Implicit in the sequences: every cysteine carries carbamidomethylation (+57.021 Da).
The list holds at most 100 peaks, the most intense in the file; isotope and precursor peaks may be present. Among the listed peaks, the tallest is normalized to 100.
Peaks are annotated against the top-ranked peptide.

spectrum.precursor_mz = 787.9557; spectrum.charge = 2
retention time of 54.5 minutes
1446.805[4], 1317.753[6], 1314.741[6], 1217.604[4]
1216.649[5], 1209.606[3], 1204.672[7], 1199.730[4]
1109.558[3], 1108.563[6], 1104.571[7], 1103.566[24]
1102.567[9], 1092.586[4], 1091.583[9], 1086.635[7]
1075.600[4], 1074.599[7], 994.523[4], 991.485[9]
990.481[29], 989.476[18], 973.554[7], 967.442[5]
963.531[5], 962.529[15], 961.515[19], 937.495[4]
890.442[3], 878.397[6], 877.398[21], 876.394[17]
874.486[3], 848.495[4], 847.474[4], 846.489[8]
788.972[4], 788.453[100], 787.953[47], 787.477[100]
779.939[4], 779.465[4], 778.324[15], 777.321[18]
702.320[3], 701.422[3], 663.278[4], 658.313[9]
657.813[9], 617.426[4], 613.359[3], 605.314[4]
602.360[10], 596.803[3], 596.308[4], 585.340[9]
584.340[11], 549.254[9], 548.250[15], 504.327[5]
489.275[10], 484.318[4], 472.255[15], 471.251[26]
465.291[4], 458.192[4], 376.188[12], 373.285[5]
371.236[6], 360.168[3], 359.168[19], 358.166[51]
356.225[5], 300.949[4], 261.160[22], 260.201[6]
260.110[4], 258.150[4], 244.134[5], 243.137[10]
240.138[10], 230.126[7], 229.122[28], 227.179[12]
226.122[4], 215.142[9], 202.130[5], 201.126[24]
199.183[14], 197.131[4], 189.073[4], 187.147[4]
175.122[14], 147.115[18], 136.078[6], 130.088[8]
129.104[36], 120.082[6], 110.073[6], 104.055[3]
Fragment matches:
787.953: p 2+
129.104: y1-H2O
471.251: y4-H2O
261.160: y2
147.115: y1
472.255: y4-H2O iso1
376.188: y3
584.340: y5-H2O
240.138: b2-H2O
489.275: y4
602.360: y5
1091.583: y9
585.340: y5-H2O iso1
130.088: y1-NH3
846.489: a7
1204.672: y10
973.554: b8
1086.635: b9
371.236: b3
120.082: imm F
1317.753: y11
1314.741: b11
244.134: y2-NH3
356.225: int ELL
258.150: b2
1092.586: y9 iso1
848.495: y7
1446.805: y12
1199.730: b10
484.318: b4
874.486: b7
613.359: b5
701.422: y6
Candidate: KELLENFVLLDNK (very high, 99%)
Modified residues: none
Calculated monoisotopic mass: 1573.8716 Da
Mass error: +16.0 ppm
Matched intensity: 30%
Bonds covered: 12 of 12
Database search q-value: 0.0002
Protein: Serine--tRNA ligase (serS, A0A2R8A418)
Neutral mass: 1573.897 Da
Order taken from the database: none

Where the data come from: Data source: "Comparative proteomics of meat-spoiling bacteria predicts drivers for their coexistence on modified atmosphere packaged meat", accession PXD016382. Conditions of this sample: material: bacterial cells; medium: meat simulation medium; time: exponential growth phase. Proteolysis: trypsin. Fragmentation: HCD; instrument: Q Exactive HF-X.